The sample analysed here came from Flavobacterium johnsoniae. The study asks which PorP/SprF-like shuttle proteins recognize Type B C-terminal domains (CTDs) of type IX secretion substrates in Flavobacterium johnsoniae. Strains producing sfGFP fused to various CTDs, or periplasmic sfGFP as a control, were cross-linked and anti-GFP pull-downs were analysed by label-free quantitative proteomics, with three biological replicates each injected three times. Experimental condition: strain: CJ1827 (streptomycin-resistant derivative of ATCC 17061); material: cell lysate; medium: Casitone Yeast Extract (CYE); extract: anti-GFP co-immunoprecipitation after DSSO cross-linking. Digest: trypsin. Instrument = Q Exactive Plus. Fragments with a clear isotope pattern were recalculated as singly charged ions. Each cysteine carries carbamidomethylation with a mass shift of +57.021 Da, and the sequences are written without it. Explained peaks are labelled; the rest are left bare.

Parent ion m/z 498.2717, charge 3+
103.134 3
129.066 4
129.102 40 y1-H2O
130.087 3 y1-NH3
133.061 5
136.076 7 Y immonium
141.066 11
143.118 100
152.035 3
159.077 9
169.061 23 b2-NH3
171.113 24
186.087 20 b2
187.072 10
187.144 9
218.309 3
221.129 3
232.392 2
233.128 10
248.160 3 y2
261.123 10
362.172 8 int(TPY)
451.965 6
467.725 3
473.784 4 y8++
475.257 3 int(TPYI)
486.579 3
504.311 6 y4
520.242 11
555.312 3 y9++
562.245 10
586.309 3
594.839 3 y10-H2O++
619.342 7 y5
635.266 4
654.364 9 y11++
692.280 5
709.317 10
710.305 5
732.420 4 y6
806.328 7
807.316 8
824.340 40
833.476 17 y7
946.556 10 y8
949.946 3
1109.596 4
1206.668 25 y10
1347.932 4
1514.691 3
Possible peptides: {"GQTPYITIDKQTK": "almost certain"}
Chemical formula: C66H109N17O22
Mass error: -0.0 ppm
Share of listed intensity explained: 37%
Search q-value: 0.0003
Precursor neutral mass: 1491.793 Da
Order taken from the database: G1-Q2, K10-Q11, T12-K13